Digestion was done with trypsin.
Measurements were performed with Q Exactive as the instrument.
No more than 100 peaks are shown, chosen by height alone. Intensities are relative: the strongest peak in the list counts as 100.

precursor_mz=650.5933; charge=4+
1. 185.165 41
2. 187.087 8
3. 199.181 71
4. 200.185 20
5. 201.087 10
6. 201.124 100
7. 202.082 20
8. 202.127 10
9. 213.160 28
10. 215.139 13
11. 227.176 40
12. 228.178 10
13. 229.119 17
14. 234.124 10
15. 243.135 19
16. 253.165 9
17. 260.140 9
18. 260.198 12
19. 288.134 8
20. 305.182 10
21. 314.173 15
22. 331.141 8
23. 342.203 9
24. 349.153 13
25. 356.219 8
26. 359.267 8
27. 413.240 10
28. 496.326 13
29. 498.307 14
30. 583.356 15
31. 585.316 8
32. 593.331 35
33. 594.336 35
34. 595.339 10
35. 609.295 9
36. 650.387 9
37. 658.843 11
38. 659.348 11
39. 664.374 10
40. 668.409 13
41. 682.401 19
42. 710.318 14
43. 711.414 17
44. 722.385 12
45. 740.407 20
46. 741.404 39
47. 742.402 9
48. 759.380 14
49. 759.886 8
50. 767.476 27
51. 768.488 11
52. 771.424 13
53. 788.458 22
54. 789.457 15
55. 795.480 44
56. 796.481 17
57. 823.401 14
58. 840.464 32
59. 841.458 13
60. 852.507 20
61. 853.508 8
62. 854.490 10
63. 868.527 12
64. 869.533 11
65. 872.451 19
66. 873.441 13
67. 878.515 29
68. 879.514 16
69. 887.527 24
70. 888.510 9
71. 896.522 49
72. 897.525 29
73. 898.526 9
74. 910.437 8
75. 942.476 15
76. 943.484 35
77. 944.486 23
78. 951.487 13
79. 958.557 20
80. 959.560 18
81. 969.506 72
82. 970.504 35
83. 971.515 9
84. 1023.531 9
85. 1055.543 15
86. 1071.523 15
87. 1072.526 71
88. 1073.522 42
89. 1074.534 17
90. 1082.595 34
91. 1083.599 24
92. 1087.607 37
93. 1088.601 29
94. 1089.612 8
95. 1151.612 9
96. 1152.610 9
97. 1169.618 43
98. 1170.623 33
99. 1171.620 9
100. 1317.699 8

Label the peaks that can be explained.
260.198 y2 +IK
359.267 y3 +V
496.326 y4 +H
583.356 y5 +S
711.414 y6 +Q
356.219 y6++
840.464 y7 +E
969.506 y8 +E
658.843 y11++ +FSI
229.119 b2 +DI
342.203 b3 +I
498.307 b4 +R
682.401 b6 +PS
795.480 b7 +L
896.522 b8 +T
1082.595 b9 +W
1169.618 b10 +S
585.316 b10++
759.380 b13++ +NFS
951.487 y8-H2O
664.374 b6-H2O
878.515 b8-H2O
1151.612 b10-H2O
1152.610 b10-NH3
201.124 a2
767.476 a7
868.527 a8
331.141 int(SNF-H2O)
349.153 int(SNF)
202.127 a2 M+1
659.348 y11++ M+1
759.886 b13++ M+1
796.481 b7 M+1
869.533 a8 M+1
879.514 b8-H2O M+1
897.525 b8 M+1
898.526 b8 M+2
970.504 y8 M+1
971.515 y8 M+2
1083.599 b9 M+1
1170.623 b10 M+1
1171.620 b10 M+2

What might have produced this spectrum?
#1 DIIRPSLTWSNFSIEEQSHVIK (prob. 99%)

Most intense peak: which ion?
That's a2 at m/z 201.124, in other words the first 2 residues (DI), charge 1+, minus CO.

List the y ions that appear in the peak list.
y2, y3, y4, y5, y6, y7, y8 and y11.

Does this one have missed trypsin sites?
No site was missed.